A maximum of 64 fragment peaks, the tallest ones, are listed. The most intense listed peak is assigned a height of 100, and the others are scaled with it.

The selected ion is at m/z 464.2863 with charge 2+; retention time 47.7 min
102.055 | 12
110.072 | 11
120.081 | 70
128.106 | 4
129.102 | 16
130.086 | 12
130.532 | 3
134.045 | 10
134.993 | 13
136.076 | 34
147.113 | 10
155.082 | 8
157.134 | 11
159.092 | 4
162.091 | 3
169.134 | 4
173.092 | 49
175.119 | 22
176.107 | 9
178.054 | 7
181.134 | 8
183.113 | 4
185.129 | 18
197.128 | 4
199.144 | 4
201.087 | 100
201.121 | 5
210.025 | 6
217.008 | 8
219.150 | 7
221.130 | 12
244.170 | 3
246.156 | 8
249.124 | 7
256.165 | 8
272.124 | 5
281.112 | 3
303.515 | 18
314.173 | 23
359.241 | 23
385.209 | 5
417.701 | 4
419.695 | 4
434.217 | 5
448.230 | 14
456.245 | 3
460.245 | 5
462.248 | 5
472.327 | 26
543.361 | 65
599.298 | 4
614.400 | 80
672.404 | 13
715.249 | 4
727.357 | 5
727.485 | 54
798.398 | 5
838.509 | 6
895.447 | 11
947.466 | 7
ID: AELAAIIAR - 0.99
Mods: none; Chemical formula: C41H74N12O12; Mass error: +3.4 ppm; Intensity explained: 56%; Bond coverage: 7 of 8; Protein: Ig-like domain-containing protein (KB449_30965, A0ABT6TRN5); Precursor neutral mass: 926.558 Da
Peak annotations:
- 201.087: b2
- 614.400: y6
- 543.361: y5
- 727.485: y7
- 173.092: a2
- 472.327: y4
- 359.241: y3
- 314.173: b3
- 175.119: y1
- 185.129: int LA
- 102.055: immonium E
- 157.134: int LA-CO
- 256.165: int LAA
- 246.156: y2
- 838.509: y8-H2O
- 385.209: b4
- 456.245: b5

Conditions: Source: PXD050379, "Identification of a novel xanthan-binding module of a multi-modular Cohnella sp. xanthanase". Sample from Cohnella sp. Sample details: strain: 56 VKM B-36720; genome: JAZDQE000000000; material: culture supernatant (secretome); extract: in-gel tryptic digest. Protease: trypsin. Fragmentation was carried out by HCD, with Q Exactive HF as the instrument.